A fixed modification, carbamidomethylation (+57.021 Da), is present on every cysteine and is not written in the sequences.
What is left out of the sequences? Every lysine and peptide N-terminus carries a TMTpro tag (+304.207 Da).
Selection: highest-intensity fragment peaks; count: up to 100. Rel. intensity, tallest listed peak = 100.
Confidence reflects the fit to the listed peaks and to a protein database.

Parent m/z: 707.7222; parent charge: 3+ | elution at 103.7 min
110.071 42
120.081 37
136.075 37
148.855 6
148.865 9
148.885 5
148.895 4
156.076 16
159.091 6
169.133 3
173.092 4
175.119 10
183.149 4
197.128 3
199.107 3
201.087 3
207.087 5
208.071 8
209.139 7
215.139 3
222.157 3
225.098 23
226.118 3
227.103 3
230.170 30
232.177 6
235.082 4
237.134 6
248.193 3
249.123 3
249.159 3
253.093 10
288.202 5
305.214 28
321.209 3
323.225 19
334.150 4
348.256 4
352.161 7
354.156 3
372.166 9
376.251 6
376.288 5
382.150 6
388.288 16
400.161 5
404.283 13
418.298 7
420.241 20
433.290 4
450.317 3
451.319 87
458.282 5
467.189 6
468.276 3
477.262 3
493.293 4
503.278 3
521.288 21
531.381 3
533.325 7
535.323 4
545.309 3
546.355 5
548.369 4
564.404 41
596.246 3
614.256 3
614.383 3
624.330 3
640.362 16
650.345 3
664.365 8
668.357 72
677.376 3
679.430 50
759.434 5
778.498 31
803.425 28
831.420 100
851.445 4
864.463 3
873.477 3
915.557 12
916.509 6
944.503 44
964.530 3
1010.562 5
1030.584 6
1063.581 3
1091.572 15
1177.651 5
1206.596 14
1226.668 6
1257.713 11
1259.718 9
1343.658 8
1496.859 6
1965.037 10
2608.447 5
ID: DTFYIFN[Deamidated]HVDIK
Match confidence: 0.99
PTMs: deamidation on N7 | Molecular formula: C88[13C]14H151N17[15N]4O27 | Calculated monoisotopic mass: 2120.1439 Da | Mass error: +0.4 ppm | Share of listed intensity explained: 68% | Cleavages seen: 11 of 11 | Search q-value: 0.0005 | Species: Mus musculus | Precursor neutral mass: 2120.145 Da | Stretches of unproven order: none
Peak labels: 110.07 (imm(H)) | 120.08 (imm(F)) | 136.08 (imm(Y)) | 209.14 (HV-CO internal) | 225.10 (N[Deamidated]H-CO internal) | 237.13 (HV internal) | 249.12 (TF internal) | 253.09 (N[Deamidated]H internal) | 305.21 (cleaved tag) | 352.16 (N[Deamidated]HV internal) | 400.16 (FN[Deamidated]H internal) | 420.24 (b1) | 451.32 (y1) | 458.28 (y5 2+) | 467.19 (N[Deamidated]HVD internal) | 493.29 (a2) | 503.28 (b2-H2O) | 521.29 (b2) | 564.40 (y2) | 640.36 (a3) | 650.35 (b3-H2O) | 668.36 (b3) | 679.43 (y3) | 778.50 (y4) | 803.43 (a4) | 831.42 (b4) | 915.56 (y5) | 916.51 (a5) | 944.50 (b5) | 1030.58 (y6) | 1063.58 (a6) | 1091.57 (b6) | 1177.65 (y7) | 1206.60 (b7) | 1343.66 (b8)

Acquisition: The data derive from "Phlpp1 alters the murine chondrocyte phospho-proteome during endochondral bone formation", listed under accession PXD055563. Organism of origin: Mus musculus. Sample details: material: chondrocytes; extract: total protein (unenriched); fraction: 06. enzyme=trypsin. Instrument | Orbitrap Fusion Lumos.